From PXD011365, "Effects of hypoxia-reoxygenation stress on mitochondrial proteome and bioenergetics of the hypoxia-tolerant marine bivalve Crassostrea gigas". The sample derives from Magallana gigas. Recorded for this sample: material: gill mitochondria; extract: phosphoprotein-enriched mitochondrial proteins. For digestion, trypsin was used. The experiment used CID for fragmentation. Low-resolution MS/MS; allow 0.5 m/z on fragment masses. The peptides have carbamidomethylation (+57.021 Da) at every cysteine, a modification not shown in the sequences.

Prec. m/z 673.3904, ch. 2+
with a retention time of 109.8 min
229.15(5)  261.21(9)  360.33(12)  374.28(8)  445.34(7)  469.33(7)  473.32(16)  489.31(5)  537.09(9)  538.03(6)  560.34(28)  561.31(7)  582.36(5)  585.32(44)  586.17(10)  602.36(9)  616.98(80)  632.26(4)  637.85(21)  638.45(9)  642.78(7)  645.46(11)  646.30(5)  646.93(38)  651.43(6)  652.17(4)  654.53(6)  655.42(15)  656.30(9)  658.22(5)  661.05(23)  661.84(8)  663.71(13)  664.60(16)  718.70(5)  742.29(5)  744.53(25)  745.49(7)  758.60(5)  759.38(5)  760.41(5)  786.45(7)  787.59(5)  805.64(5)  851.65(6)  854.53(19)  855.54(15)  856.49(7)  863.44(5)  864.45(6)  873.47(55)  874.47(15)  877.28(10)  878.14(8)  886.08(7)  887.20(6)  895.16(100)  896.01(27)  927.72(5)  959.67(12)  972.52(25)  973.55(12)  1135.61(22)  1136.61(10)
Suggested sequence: LPYVEALSIVNK
Assignment confidence: almost certain
Next best: n/a
Modified residues: none
Formula: C63H104N14O18
Theoretical neutral mass: 1344.7653 Da
Error: +0.7 ppm
Intensity explained: 42%
Bond coverage: 8 of 11
Source protein: Aminoacyl-transfer RNA synthetases class-II family profile domain-containing protein (A0A8W8LBJ9)
Location: 319-330
Observed mass: 1344.766 Da
Annotation: 261.21 y2, 360.33 y3, 374.28 b3, 445.34 a4, 473.32 y4 or b4, 560.34 y5, 561.31 y5 isotope, 602.36 b5, 616.98 y11++, 655.42 y6-H2O or b6-H2O, 664.60 parent-H2O++, 744.53 y7, 745.49 y7 isotope, 786.45 b7, 873.47 y8, 874.47 y8 isotope, 972.52 y9, 973.55 y9 isotope, 1135.61 y10, 1136.61 y10 isotope